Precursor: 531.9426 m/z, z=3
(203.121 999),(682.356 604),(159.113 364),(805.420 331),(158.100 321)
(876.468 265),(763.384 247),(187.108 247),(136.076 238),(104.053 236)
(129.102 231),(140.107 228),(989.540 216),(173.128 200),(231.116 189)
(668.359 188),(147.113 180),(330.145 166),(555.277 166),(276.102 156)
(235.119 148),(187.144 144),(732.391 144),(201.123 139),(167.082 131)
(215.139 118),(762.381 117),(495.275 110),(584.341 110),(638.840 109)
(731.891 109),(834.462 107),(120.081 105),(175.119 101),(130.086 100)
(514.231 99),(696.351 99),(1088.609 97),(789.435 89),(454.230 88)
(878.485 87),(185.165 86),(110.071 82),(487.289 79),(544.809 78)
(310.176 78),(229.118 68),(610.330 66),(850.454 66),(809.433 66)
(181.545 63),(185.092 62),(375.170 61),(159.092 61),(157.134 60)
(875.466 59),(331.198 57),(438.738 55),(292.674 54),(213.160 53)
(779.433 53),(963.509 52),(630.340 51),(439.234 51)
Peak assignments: {"y(1) +K": 147.113, "y(2) +Y": 310.176, "y(4) +GS": 454.230, "y(5) +T": 555.277, "y(6) +I": 668.359, "y(7) +H": 805.420, "y(8) +K[Propionyl]": 989.540, "y(8)^2": 495.275, "y(9) +V": 1088.609, "y(9)^2": 544.809, "y(10)^2 +M": 610.330, "y(11)^2 +G": 638.840, "y(12)^2 +S": 682.356, "y(13)^2 +V": 731.891, "b(2) +MV": 231.116, "b(4) +SG": 375.170, "y(1)-18": 129.102, "y(1)-17": 130.086, "a(2)": 203.121, "int(VS-28)": 159.113, "int(VS)": 187.108, "int(IT-28)": 187.144, "int(IT)": 215.139, "int(SGM)": 276.102, "imm. M": 104.053, "imm. H": 110.071, "imm. Y": 136.076, "y(13)^2 iso1": 732.391}
Call: MVSGMVK[Propionyl]HITGSYK (highly likely)
Precursor mass error: +0.3 ppm
Cleavages seen: 12 of 13
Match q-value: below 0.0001
Source protein: Lysine--tRNA ligase (KARS1, Q15046)
Species: Homo sapiens

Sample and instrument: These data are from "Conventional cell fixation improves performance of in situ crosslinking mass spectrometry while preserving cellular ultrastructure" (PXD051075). Species listed for the study: Escherichia coli and Homo sapiens. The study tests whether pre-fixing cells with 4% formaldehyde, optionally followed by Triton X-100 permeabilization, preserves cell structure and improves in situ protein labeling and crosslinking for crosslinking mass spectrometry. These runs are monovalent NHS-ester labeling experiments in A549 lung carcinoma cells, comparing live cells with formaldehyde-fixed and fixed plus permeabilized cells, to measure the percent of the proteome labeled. Recorded for this sample: strain: A549; material: cells; treatment: 4% formaldehyde fixation; dose: 1 mM labeling reagent; time: 30 min labeling; medium: Ham's F-12K with 10% FBS. The digest was prepared with trypsin. Setup: Orbitrap Eclipse, HCD.